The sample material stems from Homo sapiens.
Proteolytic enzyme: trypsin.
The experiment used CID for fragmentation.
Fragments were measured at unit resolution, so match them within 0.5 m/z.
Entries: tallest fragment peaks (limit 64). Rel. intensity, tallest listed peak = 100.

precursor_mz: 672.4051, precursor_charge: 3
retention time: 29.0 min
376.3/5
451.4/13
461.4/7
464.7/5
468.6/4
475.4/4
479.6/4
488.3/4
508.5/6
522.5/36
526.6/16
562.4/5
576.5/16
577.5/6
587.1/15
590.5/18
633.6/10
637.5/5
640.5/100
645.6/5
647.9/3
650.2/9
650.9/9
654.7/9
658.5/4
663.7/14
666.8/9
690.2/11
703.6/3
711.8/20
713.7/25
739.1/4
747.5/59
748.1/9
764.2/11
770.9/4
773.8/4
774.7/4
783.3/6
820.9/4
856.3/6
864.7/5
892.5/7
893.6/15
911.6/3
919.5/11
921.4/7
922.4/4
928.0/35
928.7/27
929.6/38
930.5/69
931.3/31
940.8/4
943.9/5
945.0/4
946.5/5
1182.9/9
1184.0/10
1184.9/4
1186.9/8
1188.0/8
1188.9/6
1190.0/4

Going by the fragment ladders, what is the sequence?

Charge 3+ and m/z 672.4051 put the neutral mass of the precursor at 2014.193 Da.

y ions read from the C-terminal end; the starting point is water plus a proton (19.018):
y1 451.4: +432.4 = K(+304.21)
y2 522.5: +71.1 = A
y3 637.5: +115.0 = D
y5 864.7: +227.2 = possibly A + R, or L/I + N, or Q + V (order not shown)
MH+ exceeds the last y ion by 1150.5, corresponding to an unread stretch

b series, N-terminal residue first, counted from a proton (1.007):
b1 376.3: +375.3 = A with the terminal +304.21
b2 475.4: +99.1 = V
b3 590.5: +115.1 = D

The complement of y 864.7 lies 561.0 from b 590.5: possibly E + K(+304.21) (order not shown)

From these steps alone: [TMTpro]-AVD[gap 561.0][gap 227.2]DAK[TMTpro].

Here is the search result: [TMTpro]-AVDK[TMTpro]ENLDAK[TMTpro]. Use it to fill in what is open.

561.0 = K[TMTpro]E (calculated 561.345)
227.2 = NL (calculated 227.127)
Total: 2014.188 Da calculated, 2014.193 Da from the precursor.

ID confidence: confident
Fragment assignments: 747.5 b8²⁺, 522.5 y2, 713.7 y7²⁺, 590.5 b3, 576.5 b5²⁺, 451.4 y1, 690.2 b7²⁺, 633.6 b6²⁺, 666.8 precursor-H2O³⁺, 637.5 y3, 864.7 y5, 562.4 a3, 376.3 b1, 475.4 b2